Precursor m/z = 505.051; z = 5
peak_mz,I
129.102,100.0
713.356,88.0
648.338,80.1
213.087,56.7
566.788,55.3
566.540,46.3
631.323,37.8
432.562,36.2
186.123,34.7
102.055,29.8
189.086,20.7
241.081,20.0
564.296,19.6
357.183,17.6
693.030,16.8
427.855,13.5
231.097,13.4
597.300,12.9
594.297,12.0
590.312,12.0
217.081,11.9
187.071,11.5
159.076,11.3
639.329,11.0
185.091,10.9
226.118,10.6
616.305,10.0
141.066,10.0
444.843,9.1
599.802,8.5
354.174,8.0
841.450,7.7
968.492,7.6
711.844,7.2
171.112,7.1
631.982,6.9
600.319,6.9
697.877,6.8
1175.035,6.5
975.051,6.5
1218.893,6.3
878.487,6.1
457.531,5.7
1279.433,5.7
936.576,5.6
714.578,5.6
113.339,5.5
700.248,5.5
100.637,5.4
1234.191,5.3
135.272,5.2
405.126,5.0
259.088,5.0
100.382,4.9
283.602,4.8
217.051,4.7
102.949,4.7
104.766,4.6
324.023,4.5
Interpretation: (+42.01)-SEGEGKPQGEGKPASQAKPESQPR (confidence 90%)
PTMs: acetylation on the N-terminus | Molecular formula: C104H169N33O40 | Calculated mass: 2520.2205 Da | Explained intensity: 51% | Protein: Transcription elongation factor A protein-like 3 (TCEAL3, Q969E4) | Taxon: Homo sapiens
Peak identities: 102.055 [a1]; 141.066 [int. AS-H2O]; 159.076 [int. AS]; 186.123 [int. GK]; 187.071 [int. EG]; 189.086 [int. ES-CO]; 217.081 [int. ES]; 226.118 [int. PQ]; 231.097 [a2]; 241.081 [b2-H2O]; 357.183 [y6 2+]; 432.562 [y12 3+]; 564.296 [y10 2+]; 597.300 [int. PQGEGK]; 616.305 [y5]; 631.323 [y18 3+]; 639.329 [y12-H2O 2+]; 648.338 [y12 2+]; 693.030 [y20 3+]; 713.356 [y6]; 841.450 [y7]

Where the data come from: The sample originates from Homo sapiens. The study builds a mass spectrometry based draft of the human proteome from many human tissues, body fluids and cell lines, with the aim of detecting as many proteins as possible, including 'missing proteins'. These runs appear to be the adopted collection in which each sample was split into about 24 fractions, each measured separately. The protein sample was treated with trypsin for digestion. Fragmentation technique: HCD.